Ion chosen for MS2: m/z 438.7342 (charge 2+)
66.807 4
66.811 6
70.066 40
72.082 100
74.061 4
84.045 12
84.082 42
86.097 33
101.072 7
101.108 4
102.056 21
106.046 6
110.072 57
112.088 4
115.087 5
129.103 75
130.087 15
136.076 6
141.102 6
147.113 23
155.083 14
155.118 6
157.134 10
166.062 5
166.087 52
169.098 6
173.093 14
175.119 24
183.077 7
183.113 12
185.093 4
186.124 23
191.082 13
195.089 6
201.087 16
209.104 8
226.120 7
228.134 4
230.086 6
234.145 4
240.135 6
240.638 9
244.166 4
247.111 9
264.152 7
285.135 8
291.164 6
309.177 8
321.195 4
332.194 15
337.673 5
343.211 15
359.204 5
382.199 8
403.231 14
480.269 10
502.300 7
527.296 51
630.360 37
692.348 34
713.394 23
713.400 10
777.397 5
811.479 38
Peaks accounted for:
147.113  y1 +K
332.194  y3 +GQ
403.231  y4 +A
502.300  y5 +V
630.360  y7 +GA
777.397  y8 +M(ox)
247.111  b2 +VM(ox)
129.103  y1-H2O
130.087  y1-NH3
713.394  y8-CH4SO
183.113  b2-CH4SO
240.135  b3-CH4SO
228.134  int. GAV
72.082  imm(V)
84.045  imm(Q-NH3)
84.082  imm(K-NH3)
101.072  imm(Q)
101.108  imm(K)
ID: VM(ox)GAVAGQK - 99%
Mods: oxidation on M2
Mass error: +0.4 ppm
Explained intensity: 39%
Bonds covered: 6 of 8
Species: Streptomyces rimosus
Neutral mass: 875.454 Da
Stretches of unproven order: G3-A4, G7-Q8

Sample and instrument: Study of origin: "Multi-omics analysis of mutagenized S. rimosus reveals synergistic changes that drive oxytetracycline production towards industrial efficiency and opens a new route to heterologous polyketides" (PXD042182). Taxonomy: Streptomyces rimosus subsp. rimosus. The sample: material: cells. The enzyme used for digestion was trypsin. These spectra were measured on Q Exactive HF. These are deconvoluted peaks, so an ion of higher charge, the precursor included, can appear at its 1+ m/z.